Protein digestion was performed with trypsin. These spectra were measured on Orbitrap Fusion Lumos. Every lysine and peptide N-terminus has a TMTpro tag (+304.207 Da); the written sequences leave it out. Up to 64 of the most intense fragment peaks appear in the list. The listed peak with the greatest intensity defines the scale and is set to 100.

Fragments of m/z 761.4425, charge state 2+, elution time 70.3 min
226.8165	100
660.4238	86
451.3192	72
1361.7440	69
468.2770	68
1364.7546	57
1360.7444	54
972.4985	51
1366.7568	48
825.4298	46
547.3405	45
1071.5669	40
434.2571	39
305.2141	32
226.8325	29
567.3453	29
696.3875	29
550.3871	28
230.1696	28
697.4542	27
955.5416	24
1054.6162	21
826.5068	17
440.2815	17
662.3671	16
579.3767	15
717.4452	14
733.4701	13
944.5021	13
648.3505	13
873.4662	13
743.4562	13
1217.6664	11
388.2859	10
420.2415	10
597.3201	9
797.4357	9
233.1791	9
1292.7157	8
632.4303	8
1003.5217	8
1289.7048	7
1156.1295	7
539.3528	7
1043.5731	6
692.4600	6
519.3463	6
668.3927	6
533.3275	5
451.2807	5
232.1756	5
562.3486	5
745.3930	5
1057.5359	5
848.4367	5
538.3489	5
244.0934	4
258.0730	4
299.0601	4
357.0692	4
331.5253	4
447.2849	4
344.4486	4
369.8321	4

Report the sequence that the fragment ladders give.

Given a precursor m/z of 761.4425 and a charge of 2+, the neutral mass equals 1520.870 Da.

Beginning at water plus a proton (19.018), read the y ions from the C-terminus:
y1 451.3192: +432.3014 = K(+304.21)
y2 550.3871: +99.0679 = V
y3 697.4542: +147.0671 = F
y5 955.5416: +258.0874 = a gap consistent with E + E
y6 1054.6162: +99.0746 = V
Final y -> MH+: 467.26 = Y with the terminal +304.21

b ladder from the N-terminus, baseline proton = 1.007:
b1 468.2770: +467.2697 = Y with the terminal +304.21
b2 567.3453: +99.0683 = V
b3 696.3875: +129.0422 = E
b4 825.4298: +129.0423 = E
b5 972.4985: +147.0687 = F
b6 1071.5669: +99.0684 = V
Last b ion to MH+ minus water: 432.30 = K(+304.21)

The assignment is YVEEFVK, and calculation gives its mass as 1520.874 Da.

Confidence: 99%
Explained peaks: 451.3192 y1; 468.2770 b1; 972.4985 b5; 825.4298 b4; 1071.5669 b6; 305.2141 tag ion; 567.3453 b2; 696.3875 b3; 550.3871 y2; 697.4542 y3; 955.5416 y5; 1054.6162 y6; 440.2815 a1; 944.5021 a5; 797.4357 a4; 539.3528 a2; 1043.5731 a6; 668.3927 a3